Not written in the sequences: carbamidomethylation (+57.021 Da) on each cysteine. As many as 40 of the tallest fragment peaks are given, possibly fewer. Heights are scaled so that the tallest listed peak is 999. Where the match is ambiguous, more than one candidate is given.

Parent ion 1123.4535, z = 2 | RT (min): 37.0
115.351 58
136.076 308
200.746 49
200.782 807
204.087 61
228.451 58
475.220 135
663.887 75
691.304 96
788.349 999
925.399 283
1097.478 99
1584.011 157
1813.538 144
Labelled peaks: y6 = 691.304 | y7 +P = 788.349 | y8 +H = 925.399 | y10 +GD = 1097.478 | b4 = 475.220 | imm(Y) = 136.076
Rank 1: (pyro)-QSLYDEDSLDGDHPSENEGR (0.90)
Modified residues: cyclisation to pyroglutamate on the N-terminus
Calculated monoisotopic mass: 2244.9043 Da
Error: -5.3 ppm
Backbone bonds with an ion: 5 of 19
Observed mass: 2244.892 Da
Residues whose order the peaks leave open: Q1-Y4, D5-D10, G11-D12, S15-R20

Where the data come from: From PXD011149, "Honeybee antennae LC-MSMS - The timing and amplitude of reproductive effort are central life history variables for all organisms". The sample was sourced from Apis mellifera. Protease used: trypsin. Instrument for these spectra: Q Exactive.